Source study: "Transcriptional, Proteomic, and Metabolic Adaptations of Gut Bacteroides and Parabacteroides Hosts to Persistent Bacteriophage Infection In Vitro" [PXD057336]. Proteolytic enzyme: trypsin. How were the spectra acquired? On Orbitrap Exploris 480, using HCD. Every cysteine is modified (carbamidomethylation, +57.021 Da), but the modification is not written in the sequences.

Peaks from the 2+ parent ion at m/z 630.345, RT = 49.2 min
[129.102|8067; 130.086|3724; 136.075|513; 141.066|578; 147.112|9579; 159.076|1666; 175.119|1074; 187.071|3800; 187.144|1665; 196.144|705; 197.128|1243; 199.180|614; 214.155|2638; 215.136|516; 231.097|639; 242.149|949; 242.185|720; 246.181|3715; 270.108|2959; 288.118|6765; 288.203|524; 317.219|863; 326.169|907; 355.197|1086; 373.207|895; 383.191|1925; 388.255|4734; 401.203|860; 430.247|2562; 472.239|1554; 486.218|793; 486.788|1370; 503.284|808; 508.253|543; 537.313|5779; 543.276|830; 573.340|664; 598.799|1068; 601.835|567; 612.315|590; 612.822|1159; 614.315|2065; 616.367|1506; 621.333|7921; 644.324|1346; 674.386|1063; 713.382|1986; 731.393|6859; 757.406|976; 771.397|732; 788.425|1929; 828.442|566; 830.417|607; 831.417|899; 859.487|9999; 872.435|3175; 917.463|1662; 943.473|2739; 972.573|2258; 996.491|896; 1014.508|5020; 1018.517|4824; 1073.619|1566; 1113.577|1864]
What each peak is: 147.11 -> y1 +K, 246.18 -> y2 +V, 317.22 -> y3 +A, 388.26 -> y4 +A, 503.28 -> y5 +D, 616.37 -> y6 +L, 731.39 -> y7 +D, 859.49 -> y8 +K, 430.25 -> y8 2+, 972.57 -> y9 +I, 486.79 -> y9 2+, 1073.62 -> y10 +T, 537.31 -> y10 2+, 601.84 -> y11 2+ +E, 187.07 -> b2 +GE, 288.12 -> b3 +T, 401.20 -> b4 +I, 644.32 -> b6 +KD, 757.41 -> b7 +L, 872.44 -> b8 +D, 943.47 -> b9 +A, 472.24 -> b9 2+, 1014.51 -> b10 +A, 1113.58 -> b11 +V, 129.10 -> y1-H2O, 130.09 -> y1-NH3, 713.38 -> y7-H2O, 270.11 -> b3-H2O, 383.19 -> b4-H2O, 996.49 -> b10-H2O, 159.08 -> a2, 373.21 -> a4, 231.10 -> internal ET, 242.19 -> internal IK
Sequence: GETIKDLDAAVK
Match probability: 99%
Could also be: none
Share of listed intensity explained: 72%
Neutral mass: 1258.675 Da
Probable second peptide in the scan: QITENTDAVIR [z=2] - 175.12 -> y1, 242.15 -> b2, 288.20 -> y2, 674.39 -> y6, 788.43 -> y7, 917.46 -> y8, 1018.52 -> y9